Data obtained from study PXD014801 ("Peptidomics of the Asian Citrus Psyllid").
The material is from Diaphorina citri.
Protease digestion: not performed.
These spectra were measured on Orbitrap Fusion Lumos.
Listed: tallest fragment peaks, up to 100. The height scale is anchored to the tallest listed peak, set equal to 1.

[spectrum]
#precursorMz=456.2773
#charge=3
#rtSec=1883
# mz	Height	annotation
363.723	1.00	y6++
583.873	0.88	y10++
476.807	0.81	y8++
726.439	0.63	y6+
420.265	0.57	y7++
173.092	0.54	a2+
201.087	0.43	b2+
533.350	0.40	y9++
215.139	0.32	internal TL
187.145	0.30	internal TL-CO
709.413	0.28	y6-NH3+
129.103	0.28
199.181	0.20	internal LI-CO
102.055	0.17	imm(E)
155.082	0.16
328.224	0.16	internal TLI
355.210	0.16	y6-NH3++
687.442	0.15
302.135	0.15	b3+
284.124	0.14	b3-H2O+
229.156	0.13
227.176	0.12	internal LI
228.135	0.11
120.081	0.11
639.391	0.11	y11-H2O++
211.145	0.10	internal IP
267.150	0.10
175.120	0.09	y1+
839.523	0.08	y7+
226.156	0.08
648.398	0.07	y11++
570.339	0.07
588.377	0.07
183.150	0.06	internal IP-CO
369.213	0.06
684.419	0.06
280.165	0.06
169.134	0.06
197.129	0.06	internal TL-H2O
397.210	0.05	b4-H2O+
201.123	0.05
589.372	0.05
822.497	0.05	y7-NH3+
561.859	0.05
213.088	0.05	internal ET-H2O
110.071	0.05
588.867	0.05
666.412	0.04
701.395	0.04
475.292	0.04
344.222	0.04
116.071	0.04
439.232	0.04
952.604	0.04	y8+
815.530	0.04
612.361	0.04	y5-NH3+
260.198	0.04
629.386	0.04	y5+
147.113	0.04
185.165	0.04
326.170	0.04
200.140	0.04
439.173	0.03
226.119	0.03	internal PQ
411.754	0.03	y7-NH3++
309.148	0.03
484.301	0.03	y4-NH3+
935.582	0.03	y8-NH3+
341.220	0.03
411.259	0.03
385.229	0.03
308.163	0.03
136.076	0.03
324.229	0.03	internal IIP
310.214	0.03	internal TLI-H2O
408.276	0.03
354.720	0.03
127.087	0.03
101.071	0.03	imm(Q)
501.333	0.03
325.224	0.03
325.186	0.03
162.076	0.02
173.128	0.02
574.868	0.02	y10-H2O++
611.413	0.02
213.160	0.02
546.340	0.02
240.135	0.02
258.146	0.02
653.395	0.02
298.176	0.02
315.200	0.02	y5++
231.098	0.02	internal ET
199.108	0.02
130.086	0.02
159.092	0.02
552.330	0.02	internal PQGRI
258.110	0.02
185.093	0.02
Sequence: AETLIIPQGRIR
Match probability: 0.99
Formula: C60H107N19O17
Monoisotopic mass: 1365.8092 Da
Error: +0.6 ppm
Cleavages seen: 8 of 11
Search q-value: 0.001
From protein: Carboxylic ester hydrolase (LOC103518678, A0A3Q0JCQ2)
Taxon: Diaphorina citri
Order taken from the database: Q8-I11